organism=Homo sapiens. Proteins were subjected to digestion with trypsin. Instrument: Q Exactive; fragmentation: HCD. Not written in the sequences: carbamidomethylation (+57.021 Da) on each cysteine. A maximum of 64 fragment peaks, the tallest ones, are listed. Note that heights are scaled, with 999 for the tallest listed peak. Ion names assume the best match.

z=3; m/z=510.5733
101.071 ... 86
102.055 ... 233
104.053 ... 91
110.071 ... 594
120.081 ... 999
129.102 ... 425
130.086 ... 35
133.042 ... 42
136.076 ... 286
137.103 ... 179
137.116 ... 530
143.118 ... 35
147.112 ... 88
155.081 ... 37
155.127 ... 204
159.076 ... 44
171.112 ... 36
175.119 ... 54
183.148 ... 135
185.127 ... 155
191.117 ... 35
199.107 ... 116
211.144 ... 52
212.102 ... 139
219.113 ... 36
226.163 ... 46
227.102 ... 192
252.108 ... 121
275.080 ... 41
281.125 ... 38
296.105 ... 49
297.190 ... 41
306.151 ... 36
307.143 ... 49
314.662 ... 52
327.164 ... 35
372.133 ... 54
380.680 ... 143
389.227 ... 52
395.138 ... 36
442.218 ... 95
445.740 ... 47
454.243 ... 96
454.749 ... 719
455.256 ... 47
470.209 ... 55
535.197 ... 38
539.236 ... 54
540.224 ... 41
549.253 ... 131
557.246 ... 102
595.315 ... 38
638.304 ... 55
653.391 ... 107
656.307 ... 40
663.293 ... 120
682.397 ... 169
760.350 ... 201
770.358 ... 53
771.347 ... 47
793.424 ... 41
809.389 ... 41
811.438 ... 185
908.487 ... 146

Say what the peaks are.
y1 +K(+8) at 155.127, y2 +A at 226.163, y3 +Y at 389.227, y4 +C at 549.253, y5 +N at 663.293, y6 +P at 760.350, y6++ at 380.680, b2 +FA at 219.113, b4 +NH at 470.209, b5 +S at 557.246, b6 +V at 656.307, b7 +N at 770.358, y1-H2O at 137.116, b5-H2O at 539.236, b5-NH3 at 540.224, b6-H2O at 638.304, a2 at 191.117, a4 at 442.218, internal PNC at 372.133, internal CYA at 395.138, internal PNCY at 535.197, imm. H at 110.071, imm. F at 120.081, imm. C(cam) at 133.042, imm. Y at 136.076

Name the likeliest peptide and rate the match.
1. FANHSVNPNCYAK(+8) (confidence 99%)

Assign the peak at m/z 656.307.
The peak at m/z 656.307 comes from b6, that is, the first 6 residues (FANHSV), charge 1+.

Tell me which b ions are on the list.
b2, b4, b5, b6 and b7.

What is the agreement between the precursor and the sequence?
Against the calculated m/z of 510.5730, the error is +0.5 ppm.

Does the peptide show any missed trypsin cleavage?
None present.